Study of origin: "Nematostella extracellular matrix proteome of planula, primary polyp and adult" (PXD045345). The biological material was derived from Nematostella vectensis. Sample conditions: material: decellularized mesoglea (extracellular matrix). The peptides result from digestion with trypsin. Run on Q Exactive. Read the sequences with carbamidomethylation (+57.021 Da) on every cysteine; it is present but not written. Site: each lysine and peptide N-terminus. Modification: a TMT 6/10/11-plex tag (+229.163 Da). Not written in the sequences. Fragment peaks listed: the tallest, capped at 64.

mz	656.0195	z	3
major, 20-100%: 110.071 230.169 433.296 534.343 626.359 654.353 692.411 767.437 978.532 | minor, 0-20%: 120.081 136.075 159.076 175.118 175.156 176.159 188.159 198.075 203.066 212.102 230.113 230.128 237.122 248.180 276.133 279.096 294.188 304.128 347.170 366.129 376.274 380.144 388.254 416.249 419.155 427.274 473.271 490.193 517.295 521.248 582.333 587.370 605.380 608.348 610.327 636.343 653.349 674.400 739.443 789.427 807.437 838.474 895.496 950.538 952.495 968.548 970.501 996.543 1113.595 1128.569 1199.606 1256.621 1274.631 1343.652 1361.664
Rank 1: WTHIAGTYDSATGK
Confidence: 99%
PTMs: only the fixed ones
Monoisotopic mass: 1965.0362 Da
Error: +0.3 ppm
Matched intensity: 90%
Bond coverage: 13 of 13
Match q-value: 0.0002
Protein match: LamG-like jellyroll fold domain-containing protein (NEMVEDRAFT_v1g243708, A7S999)
Observed mass: 1965.037 Da
Residues the ladder does not order: none
Fragment matches: 110.07 -> Imm-H | 136.08 -> Imm-Y | 159.08 -> int GT | 203.07 -> int DS | 212.10 -> int AGT-18 | 230.11 -> int AGT | 230.17 -> cleaved tag | 279.10 -> int YD | 294.19 -> y4-18^2 | 366.13 -> int YDS | 376.27 -> y1 | 380.14 -> int TYD | 388.25 -> a1 | 416.25 -> b1 | 433.30 -> y2 | 517.30 -> b2 | 534.34 -> y3 | 587.37 -> y4-18 | 605.38 -> y4 | 626.36 -> a3 | 636.34 -> b3-18 | 654.35 -> b3 | 674.40 -> y5-18 | 692.41 -> y5 | 739.44 -> a4 | 767.44 -> b4 | 789.43 -> y6-18 | 807.44 -> y6 | 838.47 -> b5 | 895.50 -> b6 | 952.50 -> y7-18 | 968.55 -> a7 | 970.50 -> y7 | 978.53 -> b7-18 | 996.54 -> b7 | 1128.57 -> y9 | 1199.61 -> y10 | 1256.62 -> b9-18 | 1274.63 -> b9 | 1343.65 -> b10-18 | 1361.66 -> b10